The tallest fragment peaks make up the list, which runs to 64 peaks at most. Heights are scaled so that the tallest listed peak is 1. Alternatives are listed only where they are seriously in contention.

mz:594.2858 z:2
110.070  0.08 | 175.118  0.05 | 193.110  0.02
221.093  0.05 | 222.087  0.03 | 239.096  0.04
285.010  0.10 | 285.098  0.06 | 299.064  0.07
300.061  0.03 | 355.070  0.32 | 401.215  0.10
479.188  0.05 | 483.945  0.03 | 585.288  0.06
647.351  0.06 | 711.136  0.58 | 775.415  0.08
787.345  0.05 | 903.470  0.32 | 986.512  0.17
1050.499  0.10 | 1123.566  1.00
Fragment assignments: y1 +R (175.118), y3 +PE (401.215), y5 +FV (647.351), y6 +Q (775.415), y7 +Q (903.470), y8 +M(ox) (1050.499), b2 +HM(ox) (285.098), b6 (787.345), precursor-18^2 (585.288), imm(H) (110.070)
Top candidate: HM(ox)QQFVPER (prob. 99%)
Modified residues: oxidation on M2
Chemical formula: C51H78N16O15S
Theoretical neutral mass: 1186.5553 Da
Bonds covered: 6 of 8
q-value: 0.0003
Measured neutral mass: 1186.557 Da

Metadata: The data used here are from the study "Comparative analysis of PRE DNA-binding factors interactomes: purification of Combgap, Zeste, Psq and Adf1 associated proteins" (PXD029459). Biological source: Drosophila melanogaster. Recorded for this sample: strain: S2 cells; material: nuclear extract; extract: immunoprecipitation eluate. Cleavage enzyme: trypsin. The spectra were recorded on Orbitrap Fusion Lumos.